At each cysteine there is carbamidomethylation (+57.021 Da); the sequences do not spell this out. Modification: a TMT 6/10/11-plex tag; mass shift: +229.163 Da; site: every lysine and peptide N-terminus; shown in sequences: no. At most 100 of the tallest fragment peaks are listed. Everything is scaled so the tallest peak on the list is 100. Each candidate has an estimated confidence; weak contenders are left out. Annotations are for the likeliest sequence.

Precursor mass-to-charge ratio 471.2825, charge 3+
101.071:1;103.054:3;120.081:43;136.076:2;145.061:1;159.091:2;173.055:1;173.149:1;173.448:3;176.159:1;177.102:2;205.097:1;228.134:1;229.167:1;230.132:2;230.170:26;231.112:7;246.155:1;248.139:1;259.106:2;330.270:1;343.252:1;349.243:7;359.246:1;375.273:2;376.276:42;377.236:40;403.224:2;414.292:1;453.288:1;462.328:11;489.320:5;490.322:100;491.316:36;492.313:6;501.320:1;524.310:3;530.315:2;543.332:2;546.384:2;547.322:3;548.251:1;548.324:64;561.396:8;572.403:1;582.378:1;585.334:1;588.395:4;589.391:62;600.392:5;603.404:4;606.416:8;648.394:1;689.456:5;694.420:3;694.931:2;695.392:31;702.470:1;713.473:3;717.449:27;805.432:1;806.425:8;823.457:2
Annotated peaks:
  376.276 y1 +K
  246.155 y2++ +D
  548.324 y3 +G
  695.392 y4 +F
  823.457 y5 +Q
  377.236 b1 +F
  490.322 b2 +L
  589.391 b3 +V
  717.449 b4 +Q
  359.246 y1-NH3
  530.315 y3-H2O
  806.425 y5-NH3
  403.224 y5-H2O++
  349.243 a1
  462.328 a2
  561.396 a3
  689.456 a4
  145.061 int. GD-CO
  173.055 int. GD
  177.102 int. FG-CO
  205.097 int. FG
  228.134 int. VQ
  101.071 immonium Q
  120.081 immonium F
  230.170 intact tag
Best candidate: FLVQFGDK
Reliability: confident, 99%
Also possible: none found
Molecular formula: C62[13C]8H108N12[15N]2O16
Monoisotopic mass: 1410.8277 Da
Matched intensity: 79%
Cleavages seen: 7 of 7
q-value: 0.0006
Residues whose order the peaks leave open: none

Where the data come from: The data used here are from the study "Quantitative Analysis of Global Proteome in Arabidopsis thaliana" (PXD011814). The sample was taken from Arabidopsis thaliana. Quantitative proteomics of Arabidopsis thaliana seedlings comparing the gr1 mutant with wild type. Samples were TMT 6-plex labelled, pooled and fractionated by high pH reverse-phase HPLC, so each run is one fraction of the mixed sample. Sample details: material: seedling. Protein cleavage by trypsin. The measurements used Q Exactive as the mass spectrometer and HCD for fragmentation.